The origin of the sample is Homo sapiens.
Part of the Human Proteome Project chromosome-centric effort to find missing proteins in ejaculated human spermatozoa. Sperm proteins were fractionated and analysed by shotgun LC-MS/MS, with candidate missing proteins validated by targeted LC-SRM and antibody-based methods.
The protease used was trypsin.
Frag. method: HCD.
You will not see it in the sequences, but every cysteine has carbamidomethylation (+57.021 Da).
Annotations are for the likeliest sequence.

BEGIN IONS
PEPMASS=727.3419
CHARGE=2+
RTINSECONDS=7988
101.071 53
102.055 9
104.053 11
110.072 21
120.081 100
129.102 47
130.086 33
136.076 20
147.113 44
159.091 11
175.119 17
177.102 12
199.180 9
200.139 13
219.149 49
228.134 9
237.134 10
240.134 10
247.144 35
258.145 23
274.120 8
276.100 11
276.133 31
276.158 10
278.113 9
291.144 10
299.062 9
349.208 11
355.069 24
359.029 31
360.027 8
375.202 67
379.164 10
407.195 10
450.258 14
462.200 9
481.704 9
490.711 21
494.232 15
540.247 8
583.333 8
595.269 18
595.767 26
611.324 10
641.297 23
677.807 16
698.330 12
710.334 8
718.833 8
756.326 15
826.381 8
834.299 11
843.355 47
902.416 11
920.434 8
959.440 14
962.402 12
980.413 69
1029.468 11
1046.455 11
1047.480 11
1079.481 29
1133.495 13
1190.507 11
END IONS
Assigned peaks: 147.113 -> y(1) | 276.158 -> y(2) | 407.195 -> y(3) | 494.232 -> y(4) | 641.297 -> y(5) | 756.326 -> y(6) | 843.355 -> y(7) | 980.413 -> y(8) | 490.711 -> y(8)^2 | 1079.481 -> y(9) | 540.247 -> y(9)^2 | 677.807 -> y(11)^2 | 247.144 -> b(2) | 375.202 -> b(3) | 611.324 -> b(5) | 1047.480 -> b(9) | 129.102 -> y(1)-H2O | 130.086 -> y(1)-NH3 | 258.145 -> y(2)-H2O | 962.402 -> y(8)-H2O | 481.704 -> y(8)-H2O^2 | 1190.507 -> y(10)-NH3 | 595.269 -> y(10)-H2O^2 | 595.767 -> y(10)-NH3^2 | 1029.468 -> b(9)-H2O | 219.149 -> a(2) | 583.333 -> a(5) | 718.833 -> precursor-NH3^2 | 200.139 -> internal QV-CO | 228.134 -> internal QV | 237.134 -> internal VH | 276.133 -> internal FQ | 101.071 -> immonium Q | 102.055 -> immonium E | 104.053 -> immonium M | 110.072 -> immonium H | 120.081 -> immonium F
Putative peptide: VFQVHSDFSMEK (high)
Monoisotopic mass: 1452.6708 Da; Precursor mass error: -1.0 ppm; Explained intensity: 74%; Bonds covered: 11 of 11; Source protein: Nuclear pore membrane glycoprotein 210-like (NUP210L, Q5VU65); Species: Homo sapiens; Precursor neutral mass: 1452.669 Da; Residues the ladder does not order: none